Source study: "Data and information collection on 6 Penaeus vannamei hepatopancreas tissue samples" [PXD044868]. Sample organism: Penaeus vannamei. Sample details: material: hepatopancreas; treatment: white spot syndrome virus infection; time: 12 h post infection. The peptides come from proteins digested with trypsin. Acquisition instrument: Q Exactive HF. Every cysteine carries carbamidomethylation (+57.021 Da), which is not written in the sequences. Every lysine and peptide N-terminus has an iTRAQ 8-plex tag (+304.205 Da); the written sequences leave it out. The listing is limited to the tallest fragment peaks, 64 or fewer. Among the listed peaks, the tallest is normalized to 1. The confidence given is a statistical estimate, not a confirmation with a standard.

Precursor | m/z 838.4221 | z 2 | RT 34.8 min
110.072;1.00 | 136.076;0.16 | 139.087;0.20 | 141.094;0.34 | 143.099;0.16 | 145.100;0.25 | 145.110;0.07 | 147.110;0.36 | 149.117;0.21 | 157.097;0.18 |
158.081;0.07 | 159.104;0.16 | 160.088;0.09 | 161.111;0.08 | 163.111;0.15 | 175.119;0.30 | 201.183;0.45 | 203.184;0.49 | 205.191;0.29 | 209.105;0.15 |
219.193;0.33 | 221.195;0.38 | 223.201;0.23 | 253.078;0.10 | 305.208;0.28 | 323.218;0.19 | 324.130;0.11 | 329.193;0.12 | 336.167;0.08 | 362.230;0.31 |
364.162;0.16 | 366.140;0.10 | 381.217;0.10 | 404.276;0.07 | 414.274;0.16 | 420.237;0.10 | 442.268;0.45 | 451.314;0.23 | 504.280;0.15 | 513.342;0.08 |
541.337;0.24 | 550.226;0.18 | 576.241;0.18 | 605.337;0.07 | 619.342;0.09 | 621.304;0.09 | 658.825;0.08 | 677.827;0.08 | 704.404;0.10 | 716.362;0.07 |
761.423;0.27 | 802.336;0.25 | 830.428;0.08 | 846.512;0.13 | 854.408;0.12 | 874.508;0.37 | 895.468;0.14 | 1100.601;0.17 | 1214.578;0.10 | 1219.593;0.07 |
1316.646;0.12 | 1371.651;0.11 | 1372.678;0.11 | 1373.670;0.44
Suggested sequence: HVYGIPEHADSF
Match probability: 0.99
Mods: only the fixed ones; Chemical formula: C70[13C]7H110N19[15N]O22; Calculated monoisotopic mass: 1674.8309 Da; Mass error: -0.7 ppm; Explained intensity: 32%; Species: Penaeus vannamei; Order taken from the database: P6-E7, H8-F12
Interpreted peaks:
imm(H)	110.072
imm(Y)	136.076
int(HAD)	324.130
int(PEH)	364.162
a1	414.274
b1	442.268
a2	513.342
b2	541.337
int(PEHAD)	550.226
y5	576.241
b3	704.404
b4	761.423
y7	802.336
a5	846.512
b5	874.508
b7	1100.601